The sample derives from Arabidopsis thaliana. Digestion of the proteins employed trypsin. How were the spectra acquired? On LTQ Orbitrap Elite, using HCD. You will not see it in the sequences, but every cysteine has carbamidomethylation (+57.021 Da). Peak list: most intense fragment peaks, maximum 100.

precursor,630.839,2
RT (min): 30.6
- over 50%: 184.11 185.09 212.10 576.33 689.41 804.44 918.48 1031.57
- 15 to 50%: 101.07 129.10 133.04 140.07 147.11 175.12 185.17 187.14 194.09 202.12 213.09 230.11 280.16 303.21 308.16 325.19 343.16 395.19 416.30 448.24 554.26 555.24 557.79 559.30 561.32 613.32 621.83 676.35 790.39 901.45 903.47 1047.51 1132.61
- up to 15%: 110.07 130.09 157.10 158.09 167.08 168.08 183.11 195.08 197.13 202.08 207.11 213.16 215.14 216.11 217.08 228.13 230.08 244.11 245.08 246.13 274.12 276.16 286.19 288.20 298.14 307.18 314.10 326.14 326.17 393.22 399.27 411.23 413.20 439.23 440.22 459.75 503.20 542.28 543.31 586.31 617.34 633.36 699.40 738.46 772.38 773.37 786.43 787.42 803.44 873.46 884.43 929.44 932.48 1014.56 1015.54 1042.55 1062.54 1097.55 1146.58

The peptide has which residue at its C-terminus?
Lysine (K)

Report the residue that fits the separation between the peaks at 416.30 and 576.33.
The residue mass of cysteine (C) with carbamidomethylation is 160.03, which matches the gap of 160.03.

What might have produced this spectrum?
QTLNDICLRK (99%)

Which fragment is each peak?
101.07 is a1; 129.10 is y1-H2O; 130.09 is y1-NH3; 133.04 is Imm-C(cam); 147.11 is y1; 187.14 is internal TL-CO; 197.13 is internal TL-H2O; 202.08 is internal ND-CO; 202.12 is a2; 212.10 is b2-H2O; 213.09 is b2-NH3; 215.14 is internal TL; 228.13 is internal LN; 230.08 is internal ND; 230.11 is b2; 246.13 is internal IC-CO; 274.12 is internal IC; 286.19 is y2-NH3; 303.21 is y2; 325.19 is b3-H2O; 326.17 is b3-NH3; 343.16 is internal LND; 399.27 is y3-NH3; 416.30 is y3; 439.23 is b4-H2O; 440.22 is b4-NH3; 503.20 is internal NDIC; 543.31 is internal ICLR; 554.26 is b5-H2O; 555.24 is b5-NH3; 557.79 is b9++; 559.30 is y4-NH3; 576.33 is y4; 621.83 is p-H2O++; 689.41 is y5; 786.43 is y6-H2O; 787.42 is y6-NH3; 804.44 is y6; 901.45 is y7-NH3; 918.48 is y7; 1031.57 is y8; 1132.61 is y9

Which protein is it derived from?
Endoribonuclease Dicer homolog 1 (DCL1, Q9SP32), residues 1834 to 1843; it is shared, with other genes numbering 3.

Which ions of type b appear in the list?
b2 and b9.

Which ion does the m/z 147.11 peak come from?
The ion at m/z 147.11 is y1, corresponding to the last residue (K), charge 1+.

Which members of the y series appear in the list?
y1, y2, y3, y4, y5, y6, y7, y8 and y9.